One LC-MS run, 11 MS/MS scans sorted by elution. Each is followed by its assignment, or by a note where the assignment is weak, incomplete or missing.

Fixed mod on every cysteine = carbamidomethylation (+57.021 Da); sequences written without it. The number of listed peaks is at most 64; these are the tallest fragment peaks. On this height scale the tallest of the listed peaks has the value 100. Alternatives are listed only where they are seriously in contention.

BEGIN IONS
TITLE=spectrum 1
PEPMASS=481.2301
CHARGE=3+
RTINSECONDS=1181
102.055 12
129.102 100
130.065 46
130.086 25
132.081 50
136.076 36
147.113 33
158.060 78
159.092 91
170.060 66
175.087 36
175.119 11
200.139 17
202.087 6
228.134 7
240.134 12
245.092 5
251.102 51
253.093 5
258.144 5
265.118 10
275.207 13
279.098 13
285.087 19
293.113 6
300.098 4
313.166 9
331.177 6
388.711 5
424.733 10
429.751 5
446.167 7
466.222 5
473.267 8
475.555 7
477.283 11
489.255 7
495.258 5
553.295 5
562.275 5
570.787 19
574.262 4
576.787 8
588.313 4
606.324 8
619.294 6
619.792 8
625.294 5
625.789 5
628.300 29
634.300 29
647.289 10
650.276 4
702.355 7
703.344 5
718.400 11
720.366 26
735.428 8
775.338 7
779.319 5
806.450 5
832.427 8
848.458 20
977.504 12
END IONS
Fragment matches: y(1) 147.113; y(2) 275.207; y(3) 477.283; y(4) 606.324; y(5) 720.366; y(6) 848.458; y(6)(2+) 424.733; y(7) 977.504; y(7)(2+) 489.255; y(8)(2+) 570.787; y(9)(2+) 628.300; y(1)-H2O 129.102; y(1)-NH3 130.086; y(4)-H2O 588.313; y(5)-H2O 702.355; y(5)-NH3 703.344; y(8)-NH3(2+) 562.275; y(9)-H2O(2+) 619.294; y(9)-NH3(2+) 619.792; precursor-NH3(3+) 475.555; internal NEW[+15.9949] 446.167; internal KNEW[+15.9949] 574.262; immonium E 102.055; immonium Y 136.076; immonium W 159.092
Peptide candidates:
- WDYEKNEW[+15.9949]KK - 90%
Modifications: oxidation on W8; Theoretical neutral mass: 1440.6674 Da; Protein: Cytochrome c oxidase subunit 4 isoform 1, mitochondrial (COX4I1, P13073); Residues: 160-169; Organism: Homo sapiens

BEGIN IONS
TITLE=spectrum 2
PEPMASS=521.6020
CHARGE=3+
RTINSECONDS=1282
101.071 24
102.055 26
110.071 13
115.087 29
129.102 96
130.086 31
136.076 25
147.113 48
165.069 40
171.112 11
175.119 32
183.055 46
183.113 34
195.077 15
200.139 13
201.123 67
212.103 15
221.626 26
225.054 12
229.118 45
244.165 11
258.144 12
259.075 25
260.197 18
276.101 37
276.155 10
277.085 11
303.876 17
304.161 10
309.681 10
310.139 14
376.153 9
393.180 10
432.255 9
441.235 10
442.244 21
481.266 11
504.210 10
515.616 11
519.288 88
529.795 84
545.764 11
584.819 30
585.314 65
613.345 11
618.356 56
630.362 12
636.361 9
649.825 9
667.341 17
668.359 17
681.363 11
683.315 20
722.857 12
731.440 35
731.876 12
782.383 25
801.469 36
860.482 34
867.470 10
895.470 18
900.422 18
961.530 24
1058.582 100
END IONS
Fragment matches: y(1) 175.119; y(2) 304.161; y(3) 432.255; y(4) 519.288; y(5) 618.356; y(5)(2+) 309.681; y(6) 731.440; y(7) 860.482; y(8) 961.530; y(8)(2+) 481.266; y(9) 1058.582; y(9)(2+) 529.795; y(11)(2+) 667.341; b(2) 229.118; b(3) 376.153; b(4) 504.210; y(10)-H2O(2+) 584.819; y(10)-NH3(2+) 585.314; y(12)-H2O(2+) 722.857; a(2) 201.123; internal KE 258.144; internal EM[+15.9949]-H2O 259.075; internal M[+15.9949]Q 276.101; internal EM[+15.9949] 277.085; internal PTEL 441.235; immonium Q 101.071; immonium E 102.055
Peptide candidates:
- VEM[+15.9949]QPTELVSKER picked at isotope +1 - 99%
Modifications: oxidation on M3; Theoretical neutral mass: 1560.7818 Da; Protein: Band 4.1-like protein 2 (EPB41L2, O43491); Residues: 161-173; Organism: Homo sapiens

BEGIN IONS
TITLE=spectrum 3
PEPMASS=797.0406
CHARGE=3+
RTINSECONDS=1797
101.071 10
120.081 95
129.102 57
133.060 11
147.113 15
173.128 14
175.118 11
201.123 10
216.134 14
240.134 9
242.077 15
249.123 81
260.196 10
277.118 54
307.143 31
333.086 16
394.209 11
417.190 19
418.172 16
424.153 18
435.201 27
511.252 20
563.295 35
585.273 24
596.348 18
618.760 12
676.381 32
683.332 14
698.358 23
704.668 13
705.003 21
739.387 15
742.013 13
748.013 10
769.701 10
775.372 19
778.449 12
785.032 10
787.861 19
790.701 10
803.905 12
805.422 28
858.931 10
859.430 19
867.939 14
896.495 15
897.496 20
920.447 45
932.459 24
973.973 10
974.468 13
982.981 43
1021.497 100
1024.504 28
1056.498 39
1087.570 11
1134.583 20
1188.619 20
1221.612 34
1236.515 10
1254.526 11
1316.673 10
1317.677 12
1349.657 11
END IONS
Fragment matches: y(1) 147.113; y(2) 307.143; y(3) 435.201; y(4) 563.295; y(5) 676.381; y(6) 805.422; y(7) 920.447; y(8) 1021.497; y(8)(2+) 511.252; y(9) 1134.583; y(10) 1221.612; y(12)(2+) 739.387; y(13)(2+) 803.905; y(14)(2+) 867.939; y(15)(2+) 932.459; y(16)(2+) 982.981; y(17)(2+) 1056.498; y(17)(3+) 704.668; b(2) 277.118; b(3) 424.153; b(10) 1254.526; y(1)-H2O 129.102; y(3)-H2O 417.190; y(3)-NH3 418.172; y(6)-H2O(2+) 394.209; y(14)-H2O(2+) 858.931; y(14)-NH3(2+) 859.430; y(16)-H2O(2+) 973.973; y(16)-NH3(2+) 974.468; y(17)-CH4SO(2+) 1024.504; b(10)-H2O 1236.515; b(10)-H2O(2+) 618.760; a(2) 249.123; precursor-CH4SO(3+) 775.372; precursor-H2O(3+) 790.701; internal SI-CO 173.128; internal SI 201.123; immonium Q 101.071; immonium F 120.081; y(17)(3+) iso1 705.003
Peptide candidates:
- FEM[+15.9949]TEQEKQSITDELKQCK picked at isotope +1 - 99%
Modifications: oxidation on M3; Theoretical neutral mass: 2387.0985 Da; Protein: Sarcolemmal membrane-associated protein (SLMAP, Q14BN4); Residues: 768-786; Organism: Homo sapiens

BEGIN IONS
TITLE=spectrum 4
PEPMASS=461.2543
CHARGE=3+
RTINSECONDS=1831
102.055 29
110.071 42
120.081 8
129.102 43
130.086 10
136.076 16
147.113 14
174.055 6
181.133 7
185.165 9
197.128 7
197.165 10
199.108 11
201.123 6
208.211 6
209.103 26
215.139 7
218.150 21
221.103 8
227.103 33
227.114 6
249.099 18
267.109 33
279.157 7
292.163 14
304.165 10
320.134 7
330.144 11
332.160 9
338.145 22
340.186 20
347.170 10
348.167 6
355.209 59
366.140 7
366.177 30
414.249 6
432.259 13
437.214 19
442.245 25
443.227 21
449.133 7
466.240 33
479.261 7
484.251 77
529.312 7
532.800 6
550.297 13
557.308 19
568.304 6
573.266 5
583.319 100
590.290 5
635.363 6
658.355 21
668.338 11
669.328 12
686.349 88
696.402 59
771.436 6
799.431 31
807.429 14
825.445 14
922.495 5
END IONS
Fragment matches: y(1) 147.113; y(2) 218.150; y(3) 355.209; y(4) 484.251; y(5) 583.319; y(5)(2+) 292.163; y(6) 696.402; y(7) 825.445; y(8) 922.495; b(2) 347.170; b(4) 557.308; b(4)(2+) 279.157; b(5) 686.349; b(6) 799.431; y(1)-H2O 129.102; y(1)-NH3 130.086; y(2)-NH3 201.123; y(4)-H2O 466.240; y(7)-H2O 807.429; b(2)-NH3 330.144; b(3)-H2O 442.245; b(3)-NH3 443.227; b(5)-H2O 668.338; b(5)-NH3 669.328; a(3) 432.259; a(4) 529.312; a(5) 658.355; a(6) 771.436; internal PE-CO 199.108; internal HA 209.103; internal PE 227.103; internal EH-H2O 249.099; internal EH 267.109; internal W[+31.9898]L-CO 304.165; internal EHA-H2O 320.134; internal W[+31.9898]L 332.160; internal EHA 338.145; internal LPE 340.186; internal VEH-H2O 348.167; internal VEH 366.177; internal VEHA 437.214; internal LVEH 479.261; immonium E 102.055; immonium H 110.071
Peptide candidates:
- KW[+31.9898]LPELVEHAK - 90%
Modifications: dioxidation on W2; Theoretical neutral mass: 1380.7402 Da; Protein: Methylmalonate-semialdehyde/malonate-semialdehyde dehydrogenase [acylating], mitochondrial (ALDH6A1, Q02252); Residues: 331-341; Organism: Homo sapiens

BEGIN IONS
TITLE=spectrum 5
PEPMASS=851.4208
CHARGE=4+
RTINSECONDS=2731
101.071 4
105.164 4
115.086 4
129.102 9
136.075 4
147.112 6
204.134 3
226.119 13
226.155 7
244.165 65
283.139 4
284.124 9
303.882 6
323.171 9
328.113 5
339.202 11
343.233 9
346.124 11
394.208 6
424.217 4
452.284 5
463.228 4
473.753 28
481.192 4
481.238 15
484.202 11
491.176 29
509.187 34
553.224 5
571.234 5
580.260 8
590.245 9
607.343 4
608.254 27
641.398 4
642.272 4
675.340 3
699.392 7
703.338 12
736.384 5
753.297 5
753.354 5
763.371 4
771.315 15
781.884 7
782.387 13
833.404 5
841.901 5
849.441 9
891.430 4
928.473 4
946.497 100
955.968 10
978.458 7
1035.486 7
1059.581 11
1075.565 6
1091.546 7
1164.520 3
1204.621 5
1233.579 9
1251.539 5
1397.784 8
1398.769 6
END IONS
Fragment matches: y(1) 147.112; y(2) 244.165; y(7) 849.441; y(8) 946.497; y(8)(2+) 473.753; y(9) 1059.581; y(12) 1397.784; y(12)(2+) 699.392; y(21)(2+) 1075.565; b(6) 571.234; b(7) 642.272; b(8) 771.315; b(12) 1164.520; b(13) 1251.539; y(1)-H2O 129.102; y(2)-H2O 226.155; b(6)-H2O 553.224; b(8)-H2O 753.297; internal PQ 226.119; internal PGQ 283.139; internal PAD 284.124; internal PPQ 323.171; internal PQL 339.202; internal PPQA 394.208; internal PTPQ 424.217; internal PQLL 452.284; internal PPQAS 481.238; internal PADAE 484.202; internal PPIEEH 703.338; immonium Q 101.071
Peptide candidates:
- EASPADAEPPQASPGQGAGSPTPQLLPPIEEHPK picked at isotope +2 - 85%
Modifications: none; Theoretical neutral mass: 3399.6583 Da; Protein: Myosin-binding protein H-like (MYBPHL, A2RUH7); Residues: 19-52; Organism: Homo sapiens

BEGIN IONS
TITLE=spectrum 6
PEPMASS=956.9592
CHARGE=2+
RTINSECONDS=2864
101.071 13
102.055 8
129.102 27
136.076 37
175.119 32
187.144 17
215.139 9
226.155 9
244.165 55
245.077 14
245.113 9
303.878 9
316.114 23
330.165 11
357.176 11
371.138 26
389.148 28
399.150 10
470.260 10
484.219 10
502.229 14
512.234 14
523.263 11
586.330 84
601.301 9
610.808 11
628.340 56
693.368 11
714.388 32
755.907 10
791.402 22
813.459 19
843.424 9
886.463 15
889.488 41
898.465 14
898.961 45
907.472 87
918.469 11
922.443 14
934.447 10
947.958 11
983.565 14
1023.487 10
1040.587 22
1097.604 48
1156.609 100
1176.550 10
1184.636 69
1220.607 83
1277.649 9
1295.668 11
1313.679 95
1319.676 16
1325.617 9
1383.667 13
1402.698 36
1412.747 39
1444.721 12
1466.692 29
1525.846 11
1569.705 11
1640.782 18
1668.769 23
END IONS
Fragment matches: y(1) 175.119; y(4) 523.263; y(6) 693.368; y(8) 889.488; y(11) 1220.607; y(11)(2+) 610.808; y(12) 1383.667; b(2) 215.139; b(3) 330.165; y(11)-CH4SO 1156.609; y(12)-CH4SO 1319.676; b(5)-H2O 512.234; a(2) 187.144; precursor-H2O(2+) 947.958; immonium E 102.055; immonium Y 136.076
Peptide candidates:
- TIDEAYPSM[+15.9949]PVGITGW[+3.9949]R - 85%
Modifications: oxidation on M9 and oxidation to kynurenine on W16; Theoretical neutral mass: 1911.9037 Da; Protein: Translation initiation factor IF-2, mitochondrial (MTIF2, P46199); Residues: 406-422; Organism: Homo sapiens

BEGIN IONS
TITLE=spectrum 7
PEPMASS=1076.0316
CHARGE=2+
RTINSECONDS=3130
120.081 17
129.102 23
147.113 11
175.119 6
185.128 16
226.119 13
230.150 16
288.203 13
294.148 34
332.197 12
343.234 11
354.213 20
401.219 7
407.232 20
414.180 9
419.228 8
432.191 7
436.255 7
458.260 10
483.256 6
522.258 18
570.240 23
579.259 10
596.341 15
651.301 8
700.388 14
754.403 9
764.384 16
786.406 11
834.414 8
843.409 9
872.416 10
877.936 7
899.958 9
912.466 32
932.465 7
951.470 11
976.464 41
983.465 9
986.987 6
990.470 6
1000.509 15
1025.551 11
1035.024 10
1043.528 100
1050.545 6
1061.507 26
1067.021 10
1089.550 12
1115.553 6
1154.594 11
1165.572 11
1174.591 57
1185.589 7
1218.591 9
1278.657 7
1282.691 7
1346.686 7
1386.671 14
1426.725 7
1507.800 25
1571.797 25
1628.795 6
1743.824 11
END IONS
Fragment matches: y(1) 147.113; y(2) 294.148; y(3) 407.232; y(4) 522.258; y(5) 651.301; y(6) 764.384; y(8) 976.464; y(9) 1089.550; y(10) 1218.591; y(11) 1346.686; y(13) 1571.797; y(13)(2+) 786.406; y(16)(2+) 983.465; b(2) 185.128; b(3) 332.197; b(4) 419.228; b(5) 579.259; b(8) 932.465; b(9) 1061.507; b(10) 1174.591; b(12) 1386.671; b(14) 1628.795; b(15) 1743.824; b(15)(2+) 872.416; y(1)-H2O 129.102; y(2)-CH4SO 230.150; y(3)-CH4SO 343.234; y(4)-CH4SO 458.260; y(6)-CH4SO 700.388; y(8)-CH4SO 912.466; y(9)-CH4SO 1025.551; y(10)-CH4SO 1154.594; y(11)-CH4SO 1282.691; y(13)-CH4SO 1507.800; y(13)-CH4SO(2+) 754.403; y(16)-CH4SO(2+) 951.470; b(4)-H2O 401.219; precursor-CH4SO(2+) 1043.528; precursor-NH3(2+) 1067.021; internal PQ 226.119; internal PQK 354.213; internal PQKE 483.256; internal PDLED 570.240; internal PQKEL 596.341; immonium F 120.081
Peptide candidates:
- IAFSCPQKELPDLEDLM[+15.9949]K picked at isotope +1 - 99%
Modifications: oxidation on M17; Theoretical neutral mass: 2149.0435 Da; Protein: Glyoxalase domain-containing protein 4 (GLOD4, Q9HC38); Residues: 217-234; Organism: Homo sapiens

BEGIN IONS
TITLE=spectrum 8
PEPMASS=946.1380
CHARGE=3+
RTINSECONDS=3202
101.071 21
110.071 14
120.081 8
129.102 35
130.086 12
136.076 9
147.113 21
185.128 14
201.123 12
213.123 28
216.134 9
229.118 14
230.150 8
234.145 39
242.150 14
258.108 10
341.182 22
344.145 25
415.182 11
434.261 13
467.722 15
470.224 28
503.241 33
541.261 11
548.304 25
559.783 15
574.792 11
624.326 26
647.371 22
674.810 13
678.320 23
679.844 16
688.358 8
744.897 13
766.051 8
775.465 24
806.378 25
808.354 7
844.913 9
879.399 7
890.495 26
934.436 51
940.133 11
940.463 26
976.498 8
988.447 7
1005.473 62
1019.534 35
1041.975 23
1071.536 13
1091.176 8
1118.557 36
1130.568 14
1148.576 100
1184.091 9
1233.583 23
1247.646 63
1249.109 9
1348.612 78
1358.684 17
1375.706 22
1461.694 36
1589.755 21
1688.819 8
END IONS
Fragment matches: y(1) 147.113; y(2) 234.145; y(4) 434.261; y(5) 548.304; y(6) 647.371; y(7) 775.465; y(8) 890.495; y(9) 1019.534; y(10) 1148.576; y(10)(2+) 574.792; y(11) 1247.646; y(11)(2+) 624.326; y(12) 1375.706; y(12)(2+) 688.358; y(13)(2+) 744.897; y(21)(2+) 1184.091; b(2) 213.123; b(3) 341.182; b(4) 470.224; b(5) 541.261; b(6) 678.320; b(7) 806.378; b(8) 934.436; b(8)(2+) 467.722; b(9) 1005.473; b(9)(2+) 503.241; b(10) 1118.557; b(10)(2+) 559.783; b(11) 1233.583; b(12) 1348.612; b(12)(2+) 674.810; b(13) 1461.694; b(14) 1589.755; b(15) 1688.819; b(15)(2+) 844.913; y(1)-H2O 129.102; y(1)-NH3 130.086; y(2)-H2O 216.134; y(10)-H2O 1130.568; y(12)-NH3 1358.684; y(12)-NH3(2+) 679.844; y(19)-NH3(2+) 1071.536; b(9)-NH3 988.447; a(2) 185.128; precursor-H2O(3+) 940.133; precursor-NH3(3+) 940.463; internal SL 201.123; internal LD 229.118; internal LQ 242.150; internal QE 258.108; internal LDD 344.145; internal ALDD 415.182; immonium Q 101.071; immonium H 110.071
Peptide candidates:
- [+27.9949]-ALQEAHQQALDDLQVEEDKVNSLSK - 55%

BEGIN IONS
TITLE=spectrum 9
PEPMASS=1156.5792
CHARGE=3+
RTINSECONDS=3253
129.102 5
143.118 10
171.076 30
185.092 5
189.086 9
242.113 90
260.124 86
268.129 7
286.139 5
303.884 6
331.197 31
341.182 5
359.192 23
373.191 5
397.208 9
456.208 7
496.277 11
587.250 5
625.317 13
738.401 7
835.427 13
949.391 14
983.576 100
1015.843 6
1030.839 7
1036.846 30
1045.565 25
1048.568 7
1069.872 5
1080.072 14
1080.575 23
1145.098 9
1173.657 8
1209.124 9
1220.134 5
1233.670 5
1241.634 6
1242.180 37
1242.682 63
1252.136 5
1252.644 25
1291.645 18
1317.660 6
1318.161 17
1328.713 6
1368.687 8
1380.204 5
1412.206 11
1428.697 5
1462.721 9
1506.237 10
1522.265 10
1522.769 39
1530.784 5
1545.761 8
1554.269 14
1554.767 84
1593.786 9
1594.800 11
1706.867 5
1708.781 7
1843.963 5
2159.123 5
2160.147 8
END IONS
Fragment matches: y(7) 835.427; y(9) 1045.565; y(10) 1173.657; y(14) 1593.786; y(15) 1706.867; y(19) 2159.123; y(19)(2+) 1080.072; y(22)(2+) 1252.136; y(23)(2+) 1317.660; y(28)(2+) 1554.269; b(2) 189.086; b(3) 260.124; b(4) 359.192; y(22)-CH4SO(2+) 1220.134; y(28)-CH4SO(2+) 1522.265; y(28)-NH3(2+) 1545.761; y(29)-H2O(2+) 1594.800; b(2)-H2O 171.076; b(3)-H2O 242.113; b(4)-H2O 341.182; b(27)-H2O(2+) 1412.206; a(4) 331.197; internal PST-H2O 268.129; internal PST 286.139; y(19)(2+) iso1 1080.575; y(22)(2+) iso1 1252.644; y(23)(2+) iso1 1318.161; y(28)-CH4SO(2+) iso1 1522.769; y(28)(2+) iso1 1554.767
Peptide candidates:
- TSAVPSTSTMSQEPELLISGM[+15.9949]EKPLPLRTDFS picked at isotope +2 - 75%
- TSAVPSTSTMSQ[+0.9840]EPELLISGM[+15.9949]EKPLPLRTDFS picked at isotope +1 - 15%
Protein: Stimulator of interferon genes protein (STING1, Q86WV6); Residues: 348-379; Organism: Homo sapiens

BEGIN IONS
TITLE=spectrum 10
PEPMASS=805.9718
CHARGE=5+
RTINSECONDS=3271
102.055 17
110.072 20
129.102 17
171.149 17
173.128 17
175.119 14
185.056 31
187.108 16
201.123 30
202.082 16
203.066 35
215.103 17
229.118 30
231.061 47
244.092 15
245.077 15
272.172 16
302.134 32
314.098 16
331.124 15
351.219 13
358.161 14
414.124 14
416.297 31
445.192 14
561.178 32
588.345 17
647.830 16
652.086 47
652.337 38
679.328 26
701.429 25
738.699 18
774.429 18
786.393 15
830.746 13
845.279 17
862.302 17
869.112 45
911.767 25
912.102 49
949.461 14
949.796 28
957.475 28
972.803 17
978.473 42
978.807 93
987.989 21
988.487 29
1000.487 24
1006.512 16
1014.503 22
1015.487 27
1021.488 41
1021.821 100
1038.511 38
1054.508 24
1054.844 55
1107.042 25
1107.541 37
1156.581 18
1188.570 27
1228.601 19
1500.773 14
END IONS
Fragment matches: y(1) 175.119; y(3) 416.297; y(5) 588.345; y(6) 701.429; y(6)(2+) 351.219; y(11)(2+) 679.328; y(17)(2+) 987.989; y(18)(2+) 1038.511; y(19)(2+) 1107.042; y(20)(2+) 1188.570; y(23)(3+) 911.767; y(24)(3+) 949.461; y(25)(3+) 978.473; y(26)(3+) 1021.488; y(27)(3+) 1054.508; b(2) 231.061; b(5) 561.178; b(8) 862.302; y(18)-CH4SO(2+) 1006.512; b(4)-H2O 414.124; b(8)-NH3 845.279; a(2) 203.066; internal SDV 302.134; internal SNE 331.124; internal LDE 358.161; internal ESLD 445.192; immonium E 102.055; immonium H 110.072; y(23)(3+) iso1 912.102; y(24)(3+) iso1 949.796; y(25)(3+) iso1 978.807; y(17)(2+) iso1 988.487; y(26)(3+) iso1 1021.821; y(27)(3+) iso1 1054.844; y(19)(2+) iso1 1107.541
Peptide candidates:
- DDSNESDVVESLDEIYHTGTFAQIHEM[+15.9949]QDLGDKLR picked at isotope +3 - 90%
Modifications: oxidation on M27; Theoretical neutral mass: 4021.8123 Da; Protein: Lon protease homolog, mitochondrial (LONP1, P36776); Residues: 171-205; Organism: Homo sapiens

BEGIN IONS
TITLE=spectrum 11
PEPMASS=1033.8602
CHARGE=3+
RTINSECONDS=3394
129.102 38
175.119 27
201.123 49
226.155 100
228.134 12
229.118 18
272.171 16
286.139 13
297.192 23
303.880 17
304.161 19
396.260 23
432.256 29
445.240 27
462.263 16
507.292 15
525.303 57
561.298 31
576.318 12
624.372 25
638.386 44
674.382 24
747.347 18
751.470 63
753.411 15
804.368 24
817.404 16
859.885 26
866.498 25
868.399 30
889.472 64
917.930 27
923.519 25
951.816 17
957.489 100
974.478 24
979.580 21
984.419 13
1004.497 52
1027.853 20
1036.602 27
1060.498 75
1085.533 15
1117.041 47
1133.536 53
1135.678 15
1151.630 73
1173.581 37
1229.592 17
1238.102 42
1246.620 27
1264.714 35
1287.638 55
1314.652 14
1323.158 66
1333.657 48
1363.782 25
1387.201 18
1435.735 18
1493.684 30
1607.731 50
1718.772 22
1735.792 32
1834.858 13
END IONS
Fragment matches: y(1) 175.119; y(2) 304.161; y(3) 432.256; y(4) 561.298; y(5) 674.382; y(7) 889.472; y(7)(2+) 445.240; y(8) 1004.497; y(9) 1133.536; y(10) 1246.620; y(11) 1333.657; y(12) 1493.684; y(12)(2+) 747.347; y(13) 1607.731; y(13)(2+) 804.368; y(14) 1735.792; y(14)(2+) 868.399; y(15) 1834.858; y(15)(2+) 917.930; y(16)(2+) 974.478; y(18)(2+) 1060.498; y(19)(2+) 1117.041; y(20)(2+) 1173.581; y(21)(2+) 1238.102; y(22)(2+) 1287.638; y(23)(2+) 1323.158; y(24)(2+) 1387.201; y(25)(2+) 1435.735; y(25)(3+) 957.489; b(2) 229.118; b(5) 525.303; b(6) 624.372; b(7) 753.411; b(8) 866.498; b(9) 979.580; b(10) 1036.602; b(11) 1151.630; b(11)(2+) 576.318; b(12) 1264.714; b(13) 1363.782; y(10)-NH3 1229.592; y(14)-NH3 1718.772; y(14)-NH3(2+) 859.885; y(23)-NH3(2+) 1314.652; b(5)-H2O 507.292; a(2) 201.123; precursor-NH3(3+) 1027.853; internal PK 226.155; internal VQ 228.134; internal LGD 286.139; internal PKA 297.192; internal PKAV 396.260; internal PKAVEL 638.386
Peptide candidates:
- DLPKAVELLGDIVQNCSLEDSQIEKER picked at isotope +1 - 99%
Modifications: only the fixed ones; Theoretical neutral mass: 3097.5601 Da; Protein: Cytochrome b-c1 complex subunit 1, mitochondrial (UQCRC1, P31930); Residues: 139-165; Organism: Homo sapiens

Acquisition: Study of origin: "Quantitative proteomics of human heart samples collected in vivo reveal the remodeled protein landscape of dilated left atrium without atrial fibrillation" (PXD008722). Sampled organism(s): Homo sapiens. The proteins had been digested by trypsin. Which instrument and fragmentation? Q Exactive and HCD.